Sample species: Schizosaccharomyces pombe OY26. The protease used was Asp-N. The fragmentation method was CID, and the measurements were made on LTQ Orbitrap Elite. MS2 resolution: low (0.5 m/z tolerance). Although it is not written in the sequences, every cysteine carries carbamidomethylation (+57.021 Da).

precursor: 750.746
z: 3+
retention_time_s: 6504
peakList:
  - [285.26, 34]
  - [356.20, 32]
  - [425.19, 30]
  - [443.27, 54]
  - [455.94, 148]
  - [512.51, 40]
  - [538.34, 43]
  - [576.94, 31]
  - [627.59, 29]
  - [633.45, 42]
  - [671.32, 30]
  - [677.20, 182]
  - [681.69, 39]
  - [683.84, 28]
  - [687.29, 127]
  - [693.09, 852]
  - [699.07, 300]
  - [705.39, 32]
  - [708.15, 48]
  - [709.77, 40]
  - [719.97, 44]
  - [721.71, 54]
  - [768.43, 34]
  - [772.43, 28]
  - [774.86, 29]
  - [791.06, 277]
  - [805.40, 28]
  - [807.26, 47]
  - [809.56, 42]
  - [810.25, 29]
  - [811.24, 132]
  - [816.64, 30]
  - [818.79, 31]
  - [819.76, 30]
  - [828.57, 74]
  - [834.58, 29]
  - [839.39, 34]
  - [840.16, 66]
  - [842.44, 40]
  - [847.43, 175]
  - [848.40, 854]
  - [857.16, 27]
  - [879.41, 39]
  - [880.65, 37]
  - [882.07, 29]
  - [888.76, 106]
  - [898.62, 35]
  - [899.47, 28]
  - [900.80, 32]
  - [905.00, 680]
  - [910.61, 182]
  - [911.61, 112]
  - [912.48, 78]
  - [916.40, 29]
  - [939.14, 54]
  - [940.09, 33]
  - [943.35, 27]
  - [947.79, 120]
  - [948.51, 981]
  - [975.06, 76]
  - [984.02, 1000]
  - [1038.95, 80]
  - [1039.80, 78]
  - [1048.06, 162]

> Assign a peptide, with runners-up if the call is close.
1) GVQASLDNLSLEIPFIQHRL: near certain, 99%

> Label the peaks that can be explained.
- 285.26: b3
- 356.20: b4
- 443.27: b5
- 455.94: y7^2+
- 538.34: b6-H2O
- 633.45: y10^2+
- 671.32: b7
- 677.20: y11^2+
- 699.07: y18^3+
- 848.40: y14^2+
- 905.00: y15^2+
- 910.61: y7
- 911.61: y7 isotope
- 948.51: y16^2+
- 984.02: y17^2+
- 1048.06: y18^2+

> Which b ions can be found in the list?
b3, b4, b5 and b7.